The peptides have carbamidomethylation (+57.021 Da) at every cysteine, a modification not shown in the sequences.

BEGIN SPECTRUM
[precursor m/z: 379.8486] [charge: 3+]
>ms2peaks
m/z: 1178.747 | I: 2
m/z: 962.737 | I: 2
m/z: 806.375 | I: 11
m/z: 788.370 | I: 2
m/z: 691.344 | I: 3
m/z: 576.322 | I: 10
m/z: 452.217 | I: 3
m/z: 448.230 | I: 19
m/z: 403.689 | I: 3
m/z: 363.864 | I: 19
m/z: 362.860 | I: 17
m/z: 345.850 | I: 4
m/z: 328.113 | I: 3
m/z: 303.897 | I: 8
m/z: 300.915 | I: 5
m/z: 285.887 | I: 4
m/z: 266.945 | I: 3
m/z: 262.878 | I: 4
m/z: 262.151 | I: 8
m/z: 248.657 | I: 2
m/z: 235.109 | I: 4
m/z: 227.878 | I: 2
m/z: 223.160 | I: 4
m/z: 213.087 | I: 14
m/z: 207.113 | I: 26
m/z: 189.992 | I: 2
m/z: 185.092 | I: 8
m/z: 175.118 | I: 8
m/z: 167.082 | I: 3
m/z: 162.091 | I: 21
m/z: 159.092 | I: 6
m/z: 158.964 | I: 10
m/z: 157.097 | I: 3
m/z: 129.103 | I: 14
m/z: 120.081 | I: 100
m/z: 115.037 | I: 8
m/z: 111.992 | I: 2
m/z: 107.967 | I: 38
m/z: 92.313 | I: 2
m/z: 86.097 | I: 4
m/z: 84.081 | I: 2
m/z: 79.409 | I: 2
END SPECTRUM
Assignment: FSPDDKWSR, probability 0.99
Bonds covered: 7 of 8; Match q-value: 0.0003; Source protein: H/ACA ribonucleoprotein complex subunit NOP10 (BJF96_g6841, A0AA44WIN9); Organism: Verticillium dahliae; Neutral mass: 1136.524 Da
Peak labels: 84.081 (imm(K-NH3)), 120.081 (imm(F)), 157.097 (int SP-CO), 159.092 (imm(W)), 167.082 (int SP-H2O), 175.118 (y1), 185.092 (int SP), 207.113 (a2), 213.087 (int PD), 235.109 (b2), 262.151 (y2), 328.113 (int PDD), 403.689 (y6²⁺), 448.230 (y3), 452.217 (y7²⁺), 576.322 (y4), 691.344 (y5), 788.370 (y6-H2O), 806.375 (y6)

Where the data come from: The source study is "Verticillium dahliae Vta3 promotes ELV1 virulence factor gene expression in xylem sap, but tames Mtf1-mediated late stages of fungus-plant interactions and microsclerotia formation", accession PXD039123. The sample was sourced from Verticillium dahliae JR2. The study examines how the transcription factor Vta3 of the tomato wilt fungus Verticillium dahliae controls virulence genes and the regulator Mtf1. For proteomics, GFP-Trap pull-downs from the wild type, a free-GFP strain and a Vta3-GFP strain tested whether Mtf1 co-purifies with Vta3. The peptides result from digestion with trypsin. Acquisition instrument: Q Exactive HF. Multiply charged fragments may be listed at their singly charged m/z, since the data were charge-deconvoluted.